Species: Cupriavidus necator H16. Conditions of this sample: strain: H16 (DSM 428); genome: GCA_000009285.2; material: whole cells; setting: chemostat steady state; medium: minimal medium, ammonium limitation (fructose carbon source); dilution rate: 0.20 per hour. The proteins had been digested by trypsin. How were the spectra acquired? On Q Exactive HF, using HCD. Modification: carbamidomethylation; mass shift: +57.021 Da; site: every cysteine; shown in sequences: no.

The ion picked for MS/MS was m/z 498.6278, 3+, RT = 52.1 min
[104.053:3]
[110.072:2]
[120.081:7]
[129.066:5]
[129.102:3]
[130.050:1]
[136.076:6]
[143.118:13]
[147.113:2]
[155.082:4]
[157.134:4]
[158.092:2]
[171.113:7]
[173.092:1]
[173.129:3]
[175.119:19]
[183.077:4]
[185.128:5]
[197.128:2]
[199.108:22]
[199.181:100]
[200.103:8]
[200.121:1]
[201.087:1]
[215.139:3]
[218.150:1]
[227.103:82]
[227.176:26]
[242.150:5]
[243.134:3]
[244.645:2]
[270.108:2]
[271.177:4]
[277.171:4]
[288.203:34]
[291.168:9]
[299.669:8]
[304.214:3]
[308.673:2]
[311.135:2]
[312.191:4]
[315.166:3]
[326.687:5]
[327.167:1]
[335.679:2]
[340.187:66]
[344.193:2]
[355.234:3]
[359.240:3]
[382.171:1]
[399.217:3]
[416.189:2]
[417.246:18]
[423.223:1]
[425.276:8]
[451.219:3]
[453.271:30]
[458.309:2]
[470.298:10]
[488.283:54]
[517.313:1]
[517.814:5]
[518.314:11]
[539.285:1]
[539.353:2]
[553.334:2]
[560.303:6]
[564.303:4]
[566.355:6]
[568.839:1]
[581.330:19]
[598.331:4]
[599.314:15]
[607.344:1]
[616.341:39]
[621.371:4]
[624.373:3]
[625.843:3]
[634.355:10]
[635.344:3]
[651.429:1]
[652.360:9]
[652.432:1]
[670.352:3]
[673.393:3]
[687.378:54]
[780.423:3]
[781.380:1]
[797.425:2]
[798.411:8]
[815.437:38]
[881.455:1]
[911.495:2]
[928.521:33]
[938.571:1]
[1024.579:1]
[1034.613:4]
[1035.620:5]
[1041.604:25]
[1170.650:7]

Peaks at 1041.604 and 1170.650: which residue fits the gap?
Gap of 129.046 observed, consistent with residue mass 129.043 for glutamate (E).

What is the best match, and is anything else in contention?
LIPEILQAQAEIR [99%]

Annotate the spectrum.
158.092,y1-NH3
173.092,int AE-CO
175.119,y1
183.077,int AE-H2O
199.108,int PE-CO
199.181,a2
200.103,int QA
200.121,y3-H2O^2
201.087,int AE
215.139,int EI-CO
227.103,int PE
227.176,b2
242.150,int LQ
243.134,int EI
244.645,y4^2
271.177,y2-NH3
288.203,y2
299.669,y5-H2O^2
308.673,y5^2
335.679,y6-NH3^2
340.187,int IPE
344.193,y6^2
355.234,int ILQ
399.217,y7-H2O^2
417.246,y3
425.276,a4
453.271,b4
488.283,y4
566.355,b5
581.330,int PEILQ
598.331,y5-H2O
599.314,y5-NH3
616.341,y5
625.843,y11-NH3^2
634.355,y11^2
670.352,y6-NH3
687.378,y6
797.425,y7-H2O
798.411,y7-NH3
815.437,y7
911.495,y8-NH3
928.521,y8
1024.579,y9-NH3
1041.604,y9
1170.650,y10

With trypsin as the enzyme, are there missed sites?
Missed sites: 0.

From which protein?
Amidohydrolase (hipO, Q0K6J8), residues 3 to 15.

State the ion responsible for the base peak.
It is a2 at m/z 199.181: the first 2 residues (LI), charge 1+, minus CO.